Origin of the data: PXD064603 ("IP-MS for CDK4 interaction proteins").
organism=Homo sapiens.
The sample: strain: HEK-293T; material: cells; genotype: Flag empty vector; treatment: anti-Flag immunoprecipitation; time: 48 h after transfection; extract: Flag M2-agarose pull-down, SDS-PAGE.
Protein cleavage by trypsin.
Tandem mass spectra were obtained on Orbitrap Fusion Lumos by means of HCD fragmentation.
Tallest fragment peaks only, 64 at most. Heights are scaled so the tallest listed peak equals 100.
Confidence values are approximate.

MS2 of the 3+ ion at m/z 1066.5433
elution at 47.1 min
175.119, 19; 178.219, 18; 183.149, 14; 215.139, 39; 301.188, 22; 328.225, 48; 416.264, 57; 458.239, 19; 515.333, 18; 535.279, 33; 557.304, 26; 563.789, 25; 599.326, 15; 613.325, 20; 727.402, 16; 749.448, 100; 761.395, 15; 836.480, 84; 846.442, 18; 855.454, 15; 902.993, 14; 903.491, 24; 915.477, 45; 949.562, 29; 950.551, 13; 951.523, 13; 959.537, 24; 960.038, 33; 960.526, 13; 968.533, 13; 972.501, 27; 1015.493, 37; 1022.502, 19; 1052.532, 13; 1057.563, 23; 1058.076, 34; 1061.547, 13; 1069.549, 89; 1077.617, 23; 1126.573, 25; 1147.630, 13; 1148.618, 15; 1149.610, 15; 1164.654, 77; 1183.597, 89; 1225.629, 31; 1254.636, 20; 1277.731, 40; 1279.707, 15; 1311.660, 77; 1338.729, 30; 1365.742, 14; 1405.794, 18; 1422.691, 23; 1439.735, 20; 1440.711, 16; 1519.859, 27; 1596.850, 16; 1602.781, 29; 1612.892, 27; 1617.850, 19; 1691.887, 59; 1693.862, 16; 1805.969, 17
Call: KELEQVC[+71.0371]NPIISGLYQGAGGPGPGGFGAQGPK
Confidence in the match: weak, 40%
Annotation: 301.188: y3 | 458.239: y10^2+ | 535.279: y12^2+ | 557.304: y6 | 563.789: y13^2+ | 613.325: b10^2+ | 727.402: b6 | 761.395: y8 | 915.477: y10 | 972.501: y11 | 1015.493: b8 | 1052.532: y12-NH3 | 1069.549: y12 | 1126.573: y13 | 1183.597: y14 | 1225.629: b10 | 1254.636: y15 | 1311.660: y16 | 1338.729: b11 | 1422.691: y17-NH3 | 1439.735: y17 | 1440.711: b29-NH3^2+ | 1602.781: y18